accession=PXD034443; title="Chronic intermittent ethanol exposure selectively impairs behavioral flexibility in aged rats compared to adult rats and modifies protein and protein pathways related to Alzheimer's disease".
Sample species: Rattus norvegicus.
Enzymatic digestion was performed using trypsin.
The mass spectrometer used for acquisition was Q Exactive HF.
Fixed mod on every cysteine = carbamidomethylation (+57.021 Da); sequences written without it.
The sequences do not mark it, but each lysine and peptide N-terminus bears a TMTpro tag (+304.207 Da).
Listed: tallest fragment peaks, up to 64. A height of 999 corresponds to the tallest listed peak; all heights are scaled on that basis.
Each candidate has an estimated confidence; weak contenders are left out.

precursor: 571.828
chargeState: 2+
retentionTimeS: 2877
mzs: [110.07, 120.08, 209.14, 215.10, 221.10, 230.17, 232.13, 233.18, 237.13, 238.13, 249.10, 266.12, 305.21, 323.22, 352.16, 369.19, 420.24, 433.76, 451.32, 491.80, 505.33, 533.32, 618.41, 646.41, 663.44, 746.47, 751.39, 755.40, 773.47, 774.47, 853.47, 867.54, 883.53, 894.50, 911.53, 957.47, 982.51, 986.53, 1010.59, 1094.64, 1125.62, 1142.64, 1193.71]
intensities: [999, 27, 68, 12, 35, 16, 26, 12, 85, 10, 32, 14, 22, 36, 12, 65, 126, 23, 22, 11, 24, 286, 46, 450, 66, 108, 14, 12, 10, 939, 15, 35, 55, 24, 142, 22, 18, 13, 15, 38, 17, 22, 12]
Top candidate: DLLQHVN 0.95
Mods: only the fixed ones
Molecular formula: C44[13C]7H84N12[15N]2O15
Monoisotopic mass: 1141.6416 Da
Intensity explained: 88%
Bond coverage: 6 of 6
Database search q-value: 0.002
Termini: one end was not made by the enzyme
Order not shown by the fragments: none
Explained peaks: 232.13 [y2], 369.19 [y3], 420.24 [b1], 533.32 [b2], 646.41 [b3], 774.47 [b4], 911.53 [b5], 1010.59 [b6], 215.10 [y2-NH3], 352.16 [y3-NH3], 894.50 [b5-NH3], 505.33 [a2], 618.41 [a3], 746.47 [a4], 883.53 [a5], 1142.64 [parent], 209.14 [HV-CO internal], 237.13 [HV internal], 238.13 [QH-CO internal], 266.12 [QH internal], 110.07 [Imm-H], 305.21 [tag ion]